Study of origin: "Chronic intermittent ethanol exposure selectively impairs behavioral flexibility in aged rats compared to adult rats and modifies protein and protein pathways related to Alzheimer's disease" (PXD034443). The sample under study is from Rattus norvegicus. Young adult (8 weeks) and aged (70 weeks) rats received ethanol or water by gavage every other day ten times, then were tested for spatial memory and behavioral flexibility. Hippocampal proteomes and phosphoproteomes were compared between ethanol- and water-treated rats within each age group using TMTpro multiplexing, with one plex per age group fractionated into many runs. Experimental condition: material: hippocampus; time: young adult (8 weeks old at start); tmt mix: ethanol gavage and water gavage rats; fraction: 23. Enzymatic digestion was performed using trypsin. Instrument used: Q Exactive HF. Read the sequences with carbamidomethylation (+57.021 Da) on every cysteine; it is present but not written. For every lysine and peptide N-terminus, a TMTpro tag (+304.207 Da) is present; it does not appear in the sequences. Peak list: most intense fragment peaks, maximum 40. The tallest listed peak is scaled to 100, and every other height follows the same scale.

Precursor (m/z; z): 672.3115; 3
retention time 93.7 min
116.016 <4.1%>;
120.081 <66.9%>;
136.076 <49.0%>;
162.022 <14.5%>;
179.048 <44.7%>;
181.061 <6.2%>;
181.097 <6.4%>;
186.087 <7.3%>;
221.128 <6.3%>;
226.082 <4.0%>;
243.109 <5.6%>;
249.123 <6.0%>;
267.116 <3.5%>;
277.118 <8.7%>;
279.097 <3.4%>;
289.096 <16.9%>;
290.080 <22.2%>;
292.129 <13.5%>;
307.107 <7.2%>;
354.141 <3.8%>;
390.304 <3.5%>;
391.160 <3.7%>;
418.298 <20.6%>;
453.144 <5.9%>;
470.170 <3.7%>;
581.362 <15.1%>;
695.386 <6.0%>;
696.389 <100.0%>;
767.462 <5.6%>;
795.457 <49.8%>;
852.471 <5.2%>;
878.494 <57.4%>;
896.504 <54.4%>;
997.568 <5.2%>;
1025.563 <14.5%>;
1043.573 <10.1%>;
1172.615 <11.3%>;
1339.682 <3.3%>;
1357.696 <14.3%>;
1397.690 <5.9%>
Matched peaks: immonium F (120.081), immonium Y (136.076), y1 (179.048), int NA (186.087), int TF-CO (221.128), int NAG (243.109), int TF (249.123), int FE (277.118), int YD (279.097), y2-H2O (289.096), y2-NH3 (290.080), int YQ (292.129), y2 (307.107), a1 (390.304), int FEN (391.160), b1 (418.298), y3-NH3 (453.144), y3 (470.170), b2 (581.362), b3 (696.389), a4 (767.462), b4 (795.457), b5-H2O (878.494), b5 (896.504), b6-H2O (1025.563), b6 (1043.573), b7 (1172.615), b9-H2O (1339.682), b9 (1357.696), b10-NH3 (1397.690)
Top candidate: LYDVTFENAGMYQC (99%)
Mods: only the fixed ones
Chemical formula: C83[13C]7H132N18[15N]2O28S2
Precursor error: -0.5 ppm
Explained intensity: 92%
Protein match: Contactin-1 (Cntn1, Q63198)
Position in protein: 378-391
Species: Rattus norvegicus
Precursor neutral mass: 2013.913 Da
Order taken from the database: N8-A9, G10-M11